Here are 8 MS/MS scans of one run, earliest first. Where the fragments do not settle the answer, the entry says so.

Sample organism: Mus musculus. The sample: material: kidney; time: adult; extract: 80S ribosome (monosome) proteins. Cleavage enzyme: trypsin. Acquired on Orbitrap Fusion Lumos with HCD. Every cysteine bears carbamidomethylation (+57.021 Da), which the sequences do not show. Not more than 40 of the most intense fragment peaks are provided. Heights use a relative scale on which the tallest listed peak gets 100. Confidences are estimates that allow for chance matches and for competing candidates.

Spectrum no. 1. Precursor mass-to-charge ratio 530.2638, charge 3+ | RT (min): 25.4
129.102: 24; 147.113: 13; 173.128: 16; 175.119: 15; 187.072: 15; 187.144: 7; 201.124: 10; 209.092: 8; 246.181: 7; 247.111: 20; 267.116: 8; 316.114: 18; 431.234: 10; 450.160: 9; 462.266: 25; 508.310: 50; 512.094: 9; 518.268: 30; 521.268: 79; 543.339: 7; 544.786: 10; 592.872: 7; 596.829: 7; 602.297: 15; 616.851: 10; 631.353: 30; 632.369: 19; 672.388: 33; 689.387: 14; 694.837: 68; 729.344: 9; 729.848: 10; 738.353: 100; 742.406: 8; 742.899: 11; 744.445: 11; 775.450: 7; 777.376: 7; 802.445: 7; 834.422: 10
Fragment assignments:
173.128 → a2
175.119 → y1
201.124 → b2
544.786 → y9++
602.297 → y10++
694.837 → y12++
729.344 → b7
738.353 → y13++
Proposed peptide: LSGQDVERGTFSHR
Assignment confidence: probable
Mods: none; Backbone bonds with an ion: 6 of 13; Residues whose order the peaks leave open: G3-Q4, V6-E7, R8-H13

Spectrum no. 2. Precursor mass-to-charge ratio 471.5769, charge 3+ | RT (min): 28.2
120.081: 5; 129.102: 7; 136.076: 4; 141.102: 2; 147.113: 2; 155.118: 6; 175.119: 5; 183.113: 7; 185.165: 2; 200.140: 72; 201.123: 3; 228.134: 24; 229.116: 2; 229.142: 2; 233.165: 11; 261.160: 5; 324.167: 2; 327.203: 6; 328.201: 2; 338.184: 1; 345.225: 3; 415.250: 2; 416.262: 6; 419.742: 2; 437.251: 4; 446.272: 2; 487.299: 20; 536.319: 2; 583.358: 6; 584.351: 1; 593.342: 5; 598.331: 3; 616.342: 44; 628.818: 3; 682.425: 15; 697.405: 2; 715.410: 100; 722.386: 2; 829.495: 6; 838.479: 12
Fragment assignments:
120.081 → Imm-F
136.076 → Imm-Y
175.119 → y1
Proposed peptide: ENVFLTYQDKR
Assignment confidence: possible
Probable second peptide in the scan: LFVSHIVK/2 at m/z 471.79, with y1 147.113, b2 261.160, y5 583.358, y6 682.425, b6 697.405, y7 829.495

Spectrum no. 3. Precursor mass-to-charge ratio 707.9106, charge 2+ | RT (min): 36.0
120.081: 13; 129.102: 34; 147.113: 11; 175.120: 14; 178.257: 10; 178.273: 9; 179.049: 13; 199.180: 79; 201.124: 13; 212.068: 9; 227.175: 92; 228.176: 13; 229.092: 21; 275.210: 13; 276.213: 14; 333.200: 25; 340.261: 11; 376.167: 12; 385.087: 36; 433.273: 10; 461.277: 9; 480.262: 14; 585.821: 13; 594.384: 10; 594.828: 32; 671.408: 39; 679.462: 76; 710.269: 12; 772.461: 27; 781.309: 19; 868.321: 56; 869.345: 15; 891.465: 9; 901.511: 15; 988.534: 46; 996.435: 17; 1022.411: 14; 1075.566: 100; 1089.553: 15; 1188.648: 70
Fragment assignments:
129.102 → y1-H2O
147.113 → y1
199.180 → a2
201.124 → internal LS
227.175 → b2
228.176 → b2 13C
275.210 → y2
340.261 → b3
461.277 → y4
585.821 → y11-H2O++
594.828 → y11++
671.408 → y6
772.461 → y7
901.511 → y8
988.534 → y9
1075.566 → y10
1188.648 → y11
Proposed peptide: LLLSSETPIEGKK
Assignment confidence: confident
Mods: none; Backbone bonds with an ion: 9 of 12; Residues whose order the peaks leave open: P8-I9, E10-G11

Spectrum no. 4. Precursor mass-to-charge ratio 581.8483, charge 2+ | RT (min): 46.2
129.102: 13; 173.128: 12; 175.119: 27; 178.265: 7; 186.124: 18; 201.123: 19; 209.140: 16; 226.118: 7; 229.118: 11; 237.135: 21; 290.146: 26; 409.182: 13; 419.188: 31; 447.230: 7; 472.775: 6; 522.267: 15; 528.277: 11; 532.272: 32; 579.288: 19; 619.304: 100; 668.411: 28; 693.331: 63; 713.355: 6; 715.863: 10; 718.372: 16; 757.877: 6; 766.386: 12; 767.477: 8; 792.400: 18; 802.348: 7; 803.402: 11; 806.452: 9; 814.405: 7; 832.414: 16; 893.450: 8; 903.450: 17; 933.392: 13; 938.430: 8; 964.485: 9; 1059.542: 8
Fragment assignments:
175.119 → y1
668.411 → y6
767.477 → y7
Proposed peptide: LGGPAVSPLPVR
Assignment confidence: probable
Mods: none; Backbone bonds with an ion: 3 of 11; Residues whose order the peaks leave open: L1-A5, S7-V11
Probable second peptide in the scan: HVGDLGNVTAGKDGVANVSIEDR/4 at m/z 581.55, with b2 237.135, y2 290.146, b4 409.182, y3 419.188, b5 522.267, y4 532.272, b6 579.288, y5 619.304, b7 693.331, y6 718.372, b8 792.400, y7 832.414, b9 893.450, y8 903.450, b10 964.485, y10 1059.542

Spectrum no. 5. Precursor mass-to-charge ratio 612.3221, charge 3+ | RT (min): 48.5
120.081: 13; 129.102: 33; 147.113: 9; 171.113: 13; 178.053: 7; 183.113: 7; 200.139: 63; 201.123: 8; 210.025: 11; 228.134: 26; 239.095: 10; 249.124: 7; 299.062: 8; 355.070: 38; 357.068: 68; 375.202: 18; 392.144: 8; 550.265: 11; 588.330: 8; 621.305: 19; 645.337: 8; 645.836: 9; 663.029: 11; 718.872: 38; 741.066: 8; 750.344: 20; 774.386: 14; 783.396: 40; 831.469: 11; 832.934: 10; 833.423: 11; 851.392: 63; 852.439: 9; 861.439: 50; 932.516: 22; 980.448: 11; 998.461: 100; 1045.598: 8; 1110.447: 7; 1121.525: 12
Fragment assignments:
120.081 → Imm-F
129.102 → y1-H2O
147.113 → y1
171.113 → b2
392.144 → internal EFD
645.337 → y11++
645.836 → y11++ 13C
718.872 → y12++
774.386 → y13-H2O++
783.396 → y13++
831.469 → y7
832.934 → y14++
852.439 → y15-H2O++
861.439 → y15++
932.516 → y8
1045.598 → y9
Proposed peptide: LGVEFDEITADDRKVK
Assignment confidence: confident
Mods: none; Backbone bonds with an ion: 9 of 15; Residues whose order the peaks leave open: D6-E7, A10-V15
Probable second peptide in the scan: NLFTEAGCSVK/2 at m/z 613.29, with b2 228.134, b3 375.202, y5 550.265, y6 621.305, y7 750.344, y8 851.392, y9 998.461

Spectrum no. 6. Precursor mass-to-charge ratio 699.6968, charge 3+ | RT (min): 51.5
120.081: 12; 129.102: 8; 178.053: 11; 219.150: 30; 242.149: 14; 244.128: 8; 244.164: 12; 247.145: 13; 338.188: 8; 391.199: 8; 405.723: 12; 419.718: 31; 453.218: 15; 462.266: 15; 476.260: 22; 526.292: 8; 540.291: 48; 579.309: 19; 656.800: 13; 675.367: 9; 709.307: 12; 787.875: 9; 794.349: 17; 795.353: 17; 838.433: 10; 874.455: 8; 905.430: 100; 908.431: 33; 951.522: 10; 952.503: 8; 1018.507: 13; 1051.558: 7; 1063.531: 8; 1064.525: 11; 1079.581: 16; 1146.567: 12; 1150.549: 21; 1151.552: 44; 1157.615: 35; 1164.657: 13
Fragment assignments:
242.149 → internal LQ
338.188 → y2
391.199 → internal NYL
419.718 → b7++
453.218 → y7++
476.260 → b8++
540.291 → b9++
675.367 → b6
709.307 → y5
838.433 → b7
905.430 → y7
951.522 → b8
1018.507 → y8
1079.581 → b9
1146.567 → y9
Proposed peptide: HRLGPNYLQIPVNCPYR
Assignment confidence: probable
Mods: only the fixed ones; Backbone bonds with an ion: 7 of 16; Residues whose order the peaks leave open: H1-N6, P11-V12, N13-P15, Y16-R17

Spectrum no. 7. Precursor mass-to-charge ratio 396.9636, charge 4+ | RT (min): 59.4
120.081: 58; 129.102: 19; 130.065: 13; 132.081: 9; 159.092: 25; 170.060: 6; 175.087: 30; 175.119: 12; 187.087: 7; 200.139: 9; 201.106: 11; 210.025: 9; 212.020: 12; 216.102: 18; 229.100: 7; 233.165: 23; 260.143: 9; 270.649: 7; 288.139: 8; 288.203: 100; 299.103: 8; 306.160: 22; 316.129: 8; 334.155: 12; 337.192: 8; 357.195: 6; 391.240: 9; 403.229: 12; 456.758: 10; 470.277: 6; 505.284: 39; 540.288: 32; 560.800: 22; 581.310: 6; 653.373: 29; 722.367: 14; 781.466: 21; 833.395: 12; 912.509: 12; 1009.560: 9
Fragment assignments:
120.081 → Imm-F
159.092 → Imm-W
175.119 → y1
201.106 → internal PM-CO
229.100 → internal PM
233.165 → a2
260.143 → internal MK
270.649 → y4++
288.203 → y2
306.160 → internal FW-CO
316.129 → internal WE
334.155 → internal FW
337.192 → y8+++
357.195 → internal PMK
391.240 → y6++
403.229 → y3
456.758 → y7++
470.277 → internal PMKI
505.284 → y8++
540.288 → y4
560.800 → y9-H2O++
653.373 → y5
722.367 → internal PMKIHD
781.466 → y6
912.509 → y7
1009.560 → y8
Proposed peptide: LFWEPMKIHDIR
Assignment confidence: confident
Mods: none; Backbone bonds with an ion: 8 of 11; Residues whose order the peaks leave open: L1-E4

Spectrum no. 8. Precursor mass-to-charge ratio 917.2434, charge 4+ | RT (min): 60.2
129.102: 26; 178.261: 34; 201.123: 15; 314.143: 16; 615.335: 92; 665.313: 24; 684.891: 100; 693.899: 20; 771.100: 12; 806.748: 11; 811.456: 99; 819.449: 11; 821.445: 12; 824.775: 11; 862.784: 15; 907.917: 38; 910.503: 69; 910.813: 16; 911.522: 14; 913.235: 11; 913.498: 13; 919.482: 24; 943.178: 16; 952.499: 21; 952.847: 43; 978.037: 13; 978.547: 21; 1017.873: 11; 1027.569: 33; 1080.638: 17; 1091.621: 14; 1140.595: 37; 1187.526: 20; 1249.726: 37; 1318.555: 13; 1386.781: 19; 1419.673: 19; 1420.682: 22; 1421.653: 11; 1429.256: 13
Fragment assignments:
129.102 → y1-H2O
201.123 → a2
615.335 → y5
684.891 → b12-H2O++
693.899 → b12++
771.100 → b20+++
811.456 → y7
862.784 → b22+++
919.482 → b24+++
952.499 → b25+++
978.037 → b17++
978.547 → b17++ 13C
1017.873 → b27+++
1027.569 → b18++
1080.638 → y10
1091.621 → b19++
1140.595 → y20++
1249.726 → b11
1386.781 → b12
Proposed peptide: DIDVVRPNIVKHPLTQEVKECDGIVPVPLEEK
Assignment confidence: probable
Mods: only the fixed ones; Backbone bonds with an ion: 10 of 31; Residues whose order the peaks leave open: D1-K11, P13-E17, C21-D22, G23-I24, P26-V27, P28-K32